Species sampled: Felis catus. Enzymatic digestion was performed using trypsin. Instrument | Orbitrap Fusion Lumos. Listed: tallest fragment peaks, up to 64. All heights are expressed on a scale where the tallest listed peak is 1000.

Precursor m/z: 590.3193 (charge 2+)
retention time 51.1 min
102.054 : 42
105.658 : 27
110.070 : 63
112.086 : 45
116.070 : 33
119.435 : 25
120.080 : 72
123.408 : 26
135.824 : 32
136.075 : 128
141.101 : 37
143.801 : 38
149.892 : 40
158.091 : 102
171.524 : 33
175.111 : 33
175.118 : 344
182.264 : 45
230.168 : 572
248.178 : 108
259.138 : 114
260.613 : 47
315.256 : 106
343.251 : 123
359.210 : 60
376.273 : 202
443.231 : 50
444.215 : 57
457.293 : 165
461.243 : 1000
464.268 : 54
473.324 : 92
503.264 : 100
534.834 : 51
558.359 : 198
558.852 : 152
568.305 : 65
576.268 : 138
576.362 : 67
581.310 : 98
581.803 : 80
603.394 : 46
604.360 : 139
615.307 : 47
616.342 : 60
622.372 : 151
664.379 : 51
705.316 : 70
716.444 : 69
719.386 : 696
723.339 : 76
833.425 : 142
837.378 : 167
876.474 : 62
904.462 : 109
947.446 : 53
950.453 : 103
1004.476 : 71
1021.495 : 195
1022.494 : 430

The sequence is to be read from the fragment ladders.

The precursor m/z of 590.3193 at charge 2+ translates to a neutral mass of 1178.624 Da.

y ions read from the C-terminal end; the starting point is water plus a proton (19.018):
y1 175.118: +156.100 = R
y? 461.243: +286.125 = a gap of unknown composition
y? 576.268: +115.025 = possibly D
y? 723.339: +147.071 = F
y? 837.378: +114.039 = N
What remains between the final y ion and the whole peptide (MH+)? 342.25 = L/I with the terminal +229.16

b ions: N-terminus first, starting mass one proton (1.007):
b1 343.251: +342.244 = L/I with the terminal +229.16
b2 457.293: +114.042 = N
b3 604.360: +147.067 = F
b4 719.386: +115.026 = possibly D
b5 833.425: +114.039 = N
b6 904.462: +71.037 = A
How far from the last b ion to MH+ minus water? 257.16 = a gap that could be R + T

Given the precursor mass, the b ion at 904.462 and the y ion at 175.118 break bonds that are 101.06 apart: T

So far the sequence reads [+229.1629]-LNF<115.026>NATR, with masses in place of the unread parts. Read L as L or I.

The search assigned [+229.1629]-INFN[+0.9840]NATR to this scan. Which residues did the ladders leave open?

The gap of 115.026 is N[+0.9840], calculated 115.027.
Whole peptide: calculated 1178.625 Da, measured 1178.624.

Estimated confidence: 99%
Marked peaks: immonium R-17 = 112.09, immonium F = 120.08, y1-17 = 158.09, y1 = 175.12, tag ion = 230.17, y2-17 = 259.14, a1 = 315.26, b1 = 343.25, y4-18 = 443.23, y4-17 = 444.22, b2 = 457.29, y4 = 461.24, y5 = 576.27, a3 = 576.36, precursor-18(2+) = 581.31, precursor-17(2+) = 581.80, b3 = 604.36, b4 = 719.39, y6 = 723.34, b5 = 833.43, y7 = 837.38, a6 = 876.47, b6 = 904.46